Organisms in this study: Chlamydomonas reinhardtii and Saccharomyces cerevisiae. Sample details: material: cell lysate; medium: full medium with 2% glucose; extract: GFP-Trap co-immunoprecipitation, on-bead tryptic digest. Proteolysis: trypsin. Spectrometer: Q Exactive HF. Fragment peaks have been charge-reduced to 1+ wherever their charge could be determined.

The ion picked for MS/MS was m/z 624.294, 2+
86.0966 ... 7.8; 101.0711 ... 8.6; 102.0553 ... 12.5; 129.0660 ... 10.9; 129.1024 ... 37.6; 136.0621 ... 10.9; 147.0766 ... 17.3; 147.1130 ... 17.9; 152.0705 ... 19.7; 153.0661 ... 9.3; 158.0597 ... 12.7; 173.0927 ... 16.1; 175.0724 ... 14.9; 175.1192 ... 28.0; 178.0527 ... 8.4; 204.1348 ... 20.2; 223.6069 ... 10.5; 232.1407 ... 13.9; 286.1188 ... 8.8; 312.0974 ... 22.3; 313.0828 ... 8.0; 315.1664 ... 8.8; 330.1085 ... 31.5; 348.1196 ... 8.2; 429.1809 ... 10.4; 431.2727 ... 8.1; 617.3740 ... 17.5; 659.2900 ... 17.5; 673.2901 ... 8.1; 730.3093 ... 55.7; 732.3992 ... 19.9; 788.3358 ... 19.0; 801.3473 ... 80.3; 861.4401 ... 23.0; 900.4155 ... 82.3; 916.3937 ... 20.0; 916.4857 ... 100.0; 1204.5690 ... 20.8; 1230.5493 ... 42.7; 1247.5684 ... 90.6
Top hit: [Carbamyl]-NRDVMEQQGK (0.30)
Ions assigned:
86.0966 ... 7.8 none; 101.0711 ... 8.6 imm(Q); 102.0553 ... 12.5 imm(E); 129.0660 ... 10.9 none; 129.1024 ... 37.6 y1-H2O; 136.0621 ... 10.9 none; 147.0766 ... 17.3 none; 147.1130 ... 17.9 y1; 152.0705 ... 19.7 none; 153.0661 ... 9.3 none; 158.0597 ... 12.7 none; 173.0927 ... 16.1 none; 175.0724 ... 14.9 none; 175.1192 ... 28.0 none; 178.0527 ... 8.4 none; 204.1348 ... 20.2 y2; 223.6069 ... 10.5 none; 232.1407 ... 13.9 none; 286.1188 ... 8.8 none; 312.0974 ... 22.3 none; 313.0828 ... 8.0 none; 315.1664 ... 8.8 y3-NH3; 330.1085 ... 31.5 none; 348.1196 ... 8.2 none; 429.1809 ... 10.4 b3; 431.2727 ... 8.1 none; 617.3740 ... 17.5 none; 659.2900 ... 17.5 b5; 673.2901 ... 8.1 none; 730.3093 ... 55.7 none; 732.3992 ... 19.9 none; 788.3358 ... 19.0 b6; 801.3473 ... 80.3 none; 861.4401 ... 23.0 none; 900.4155 ... 82.3 none; 916.3937 ... 20.0 b7; 916.4857 ... 100.0 none; 1204.5690 ... 20.8 none; 1230.5493 ... 42.7 none; 1247.5684 ... 90.6 none